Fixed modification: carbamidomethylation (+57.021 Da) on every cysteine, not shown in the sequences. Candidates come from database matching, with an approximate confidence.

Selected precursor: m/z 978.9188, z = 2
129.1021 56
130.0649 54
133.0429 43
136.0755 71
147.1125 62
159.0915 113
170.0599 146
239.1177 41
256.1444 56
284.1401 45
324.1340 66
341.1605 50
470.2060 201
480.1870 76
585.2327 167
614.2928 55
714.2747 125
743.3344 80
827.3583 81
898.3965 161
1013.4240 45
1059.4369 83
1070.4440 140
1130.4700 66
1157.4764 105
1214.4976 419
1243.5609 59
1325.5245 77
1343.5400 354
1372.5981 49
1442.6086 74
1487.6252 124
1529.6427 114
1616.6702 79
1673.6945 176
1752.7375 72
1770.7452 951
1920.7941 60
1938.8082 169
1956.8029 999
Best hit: WPGSSVEGSGDALEDYCK (prob. 0.99)
Formula: C83H121N21O32S
Monoisotopic mass: 1955.8207 Da
Mass error: +1.2 ppm
Cleavages seen: 16 of 17
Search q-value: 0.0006
Protein: Glyceraldehyde-3-phosphate dehydrogenase (LOC104229906, A0A1U7WUG0)
Residues whose order the peaks leave open: Y16-C17
Peak labels: 1770.7452 y17 | 1214.4976 y11 | 1343.5400 y12 | 470.2060 y3 | 1673.6945 y16 | 585.2327 y4 | 898.3965 y7 | 1070.4440 y9 | 714.2747 y5 | 1487.6252 b15 | 1529.6427 y14 | 159.0915 immonium W | 1157.4764 y10 | 1059.4369 b11 | 827.3583 y6 | 743.3344 b7 | 1616.6702 y15 | 1325.5245 y12-H2O | 1442.6086 y13 | 1752.7375 y17-H2O | 136.0755 immonium Y | 1130.4700 b12 | 147.1125 y1 | 1243.5609 b13 | 129.1021 y1-H2O | 256.1444 a2 | 614.2928 b6 | 341.1605 b3 | 1372.5981 b14 | 1013.4240 y8 | 284.1401 b2 | 133.0429 immonium C(cam)

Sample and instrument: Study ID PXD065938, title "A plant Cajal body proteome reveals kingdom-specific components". The sample was prepared from Nicotiana benthamiana. The study isolates plant Cajal bodies from Nicotiana benthamiana leaves by fluorescence-activated nuclei and particle sorting of coilin-GFP-labelled particles and profiles them by label-free proteomics against nuclear input and negative-control samples. TurboID proximity labelling with Cajal body proteins as baits, against free TurboID, complements the isolated proteome. The deposited runs are search-engine peak list partitions, each pooling spectra from all samples of one experiment. Conditions of this sample: material: leaf nuclear fractions and isolated Cajal bodies; extract: fluorescence-activated sorted nuclei and particles, crosslink reversed; method: label-free, Orbitrap Exploris 480, top20 HCD; pooled peak list. The peptides result from digestion with trypsin. Fragments with a clear isotope pattern were recalculated as singly charged ions.